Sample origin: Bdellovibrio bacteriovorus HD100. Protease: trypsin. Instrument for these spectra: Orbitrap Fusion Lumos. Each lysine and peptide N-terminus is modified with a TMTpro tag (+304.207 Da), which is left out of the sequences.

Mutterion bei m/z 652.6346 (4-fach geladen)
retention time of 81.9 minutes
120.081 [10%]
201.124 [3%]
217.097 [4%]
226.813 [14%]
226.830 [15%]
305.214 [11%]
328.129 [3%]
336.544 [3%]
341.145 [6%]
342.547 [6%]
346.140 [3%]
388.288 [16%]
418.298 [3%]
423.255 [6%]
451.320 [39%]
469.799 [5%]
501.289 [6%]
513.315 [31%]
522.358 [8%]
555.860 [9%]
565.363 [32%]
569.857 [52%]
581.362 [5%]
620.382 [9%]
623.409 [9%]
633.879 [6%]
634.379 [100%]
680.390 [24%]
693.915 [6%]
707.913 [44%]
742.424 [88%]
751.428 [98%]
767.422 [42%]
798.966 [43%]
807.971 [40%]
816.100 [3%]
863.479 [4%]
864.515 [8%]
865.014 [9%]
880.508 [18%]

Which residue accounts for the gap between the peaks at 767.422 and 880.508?
Delta = 113.086; match: leucine or isoleucine (L/I) (residue mass 113.084).

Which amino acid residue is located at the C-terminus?
Lysine, symbol K.

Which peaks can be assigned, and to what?
451.320 is y1 +K, 565.363 is y2 +N, 680.390 is y3 +D, 767.422 is y4 +S, 880.508 is y5 +L, 469.799 is b3²⁺ +KSN, 513.315 is b4²⁺ +S, 569.857 is b5²⁺ +L, 634.379 is b6²⁺ +E, 707.913 is b7²⁺ +F, 751.428 is b8²⁺ +S, 807.971 is b9²⁺ +L, 864.515 is b10²⁺ +L, 863.479 is y5-NH3, 742.424 is b8-H2O²⁺, 798.966 is b9-H2O²⁺, 201.124 is internal SL, 120.081 is imm(F), 305.214 is whole tag, 865.014 is b10²⁺+i

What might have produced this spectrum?
1. KSNSLEFSLLLSDNK (0.99)

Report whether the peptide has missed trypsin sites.
1: after K1.